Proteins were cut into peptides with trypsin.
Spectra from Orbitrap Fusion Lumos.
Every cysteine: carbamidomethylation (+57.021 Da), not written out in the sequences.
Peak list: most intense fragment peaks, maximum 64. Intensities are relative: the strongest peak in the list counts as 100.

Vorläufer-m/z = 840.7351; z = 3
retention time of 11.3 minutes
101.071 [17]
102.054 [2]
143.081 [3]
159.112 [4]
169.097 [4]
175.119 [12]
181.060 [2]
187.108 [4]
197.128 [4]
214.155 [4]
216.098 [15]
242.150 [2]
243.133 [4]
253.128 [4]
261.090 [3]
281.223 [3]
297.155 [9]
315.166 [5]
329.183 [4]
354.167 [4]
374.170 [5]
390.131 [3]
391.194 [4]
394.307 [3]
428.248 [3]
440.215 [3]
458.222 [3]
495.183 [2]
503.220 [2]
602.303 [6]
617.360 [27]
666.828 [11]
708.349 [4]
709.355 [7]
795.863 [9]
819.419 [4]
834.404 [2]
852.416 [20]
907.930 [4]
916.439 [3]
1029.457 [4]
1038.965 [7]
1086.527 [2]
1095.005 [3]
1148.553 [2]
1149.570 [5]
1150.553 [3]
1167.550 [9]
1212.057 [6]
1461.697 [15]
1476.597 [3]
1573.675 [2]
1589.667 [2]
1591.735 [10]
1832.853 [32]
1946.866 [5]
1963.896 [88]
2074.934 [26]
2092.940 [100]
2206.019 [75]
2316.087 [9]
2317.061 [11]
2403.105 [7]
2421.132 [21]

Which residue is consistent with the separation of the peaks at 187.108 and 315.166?
The peaks are 128.058 apart, matching glutamine (Q) with residue mass 128.059.

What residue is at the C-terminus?
Arginine, i.e. R.

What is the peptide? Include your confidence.
* VSQLEMELEEERNNSDLLSER	99%

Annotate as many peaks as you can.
{"2092.940": "y17", "1963.896": "y16", "2206.019": "y18", "1832.853": "y15", "617.360": "y5", "2074.934": "y17-H2O", "2421.132": "y20", "852.416": "y14(2+)", "101.071": "imm. Q", "1461.697": "y12", "216.098": "internal SQ", "175.119": "y1", "666.828": "y11(2+)", "2317.061": "y19-NH3", "2316.087": "y19-H2O", "795.863": "y13(2+)", "297.155": "b3-H2O", "1167.550": "y19(2+)", "2403.105": "y20-H2O", "602.303": "y10(2+)", "315.166": "b3", "1946.866": "y16-NH3", "374.170": "y3-NH3", "214.155": "internal QL-CO", "159.112": "a2", "169.097": "b2-H2O", "243.133": "internal LE", "907.930": "y15-H2O(2+)", "819.419": "y7", "329.183": "internal SQL", "391.194": "y3", "187.108": "b2", "428.248": "b4", "261.090": "internal EM", "458.222": "y8-H2O(2+)", "1095.005": "y18-NH3(2+)", "390.131": "internal EME", "916.439": "y8-NH3", "242.150": "internal QL", "503.220": "internal LEME", "102.054": "imm. E"}

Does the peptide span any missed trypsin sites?
Cleavage did not occur after R12; the total is 1.